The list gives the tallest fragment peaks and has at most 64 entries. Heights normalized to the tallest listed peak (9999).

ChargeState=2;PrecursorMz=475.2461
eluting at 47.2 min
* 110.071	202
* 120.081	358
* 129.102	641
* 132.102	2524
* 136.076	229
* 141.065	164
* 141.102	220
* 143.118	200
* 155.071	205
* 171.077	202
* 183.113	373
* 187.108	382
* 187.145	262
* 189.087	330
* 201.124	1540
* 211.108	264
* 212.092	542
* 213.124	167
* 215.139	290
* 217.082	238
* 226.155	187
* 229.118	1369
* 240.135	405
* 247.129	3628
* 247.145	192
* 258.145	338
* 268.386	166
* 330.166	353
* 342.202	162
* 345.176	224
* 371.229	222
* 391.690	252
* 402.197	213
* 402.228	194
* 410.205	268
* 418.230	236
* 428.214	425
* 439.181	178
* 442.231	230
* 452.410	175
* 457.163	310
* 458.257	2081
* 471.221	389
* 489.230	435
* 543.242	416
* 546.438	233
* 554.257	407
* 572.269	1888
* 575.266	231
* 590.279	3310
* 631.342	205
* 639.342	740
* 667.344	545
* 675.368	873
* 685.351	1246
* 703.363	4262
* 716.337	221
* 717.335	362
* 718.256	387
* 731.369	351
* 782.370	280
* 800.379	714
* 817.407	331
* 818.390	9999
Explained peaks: {"132.102": "y1", "171.077": "int ST-H2O", "187.145": "int TL-CO", "189.087": "int ST", "215.139": "int TL", "217.082": "int ES", "229.118": "y2-H2O", "240.135": "b2-H2O", "247.129": "y2", "258.145": "b2", "330.166": "int TLD", "342.202": "y3-H2O", "345.176": "b3", "402.197": "b4", "471.221": "b5-H2O", "489.230": "b5", "572.269": "b6-H2O", "590.279": "b6", "675.368": "a7", "685.351": "b7-H2O", "703.363": "b7", "800.379": "b8-H2O", "818.390": "b8"}
Candidate: KESGSTLDL
Assignment confidence: 0.99
Modified residues: none
Chemical formula: C39H68N10O17
Error: +1.3 ppm
Matched intensity: 69%
Bond coverage: 7 of 8
Protein: MYND-type zinc finger-containing chromatin reader ZMYND8 (ZMYND8, Q9ULU4)
Position in protein: 1115-1123
Observed mass: 948.478 Da
Residues whose order the peaks leave open: K1-E2

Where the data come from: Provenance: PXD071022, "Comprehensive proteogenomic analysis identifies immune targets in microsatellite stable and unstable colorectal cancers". In terms of species, the sample is from Homo sapiens. Sample conditions: material: primary tumor tissue (colon); clinical group: colorectal adenocarcinoma; extract: HLA class I peptides (W6/32 immunoprecipitation). Peptides analyzed as is, no protease digest. Instrument | Orbitrap Ascend.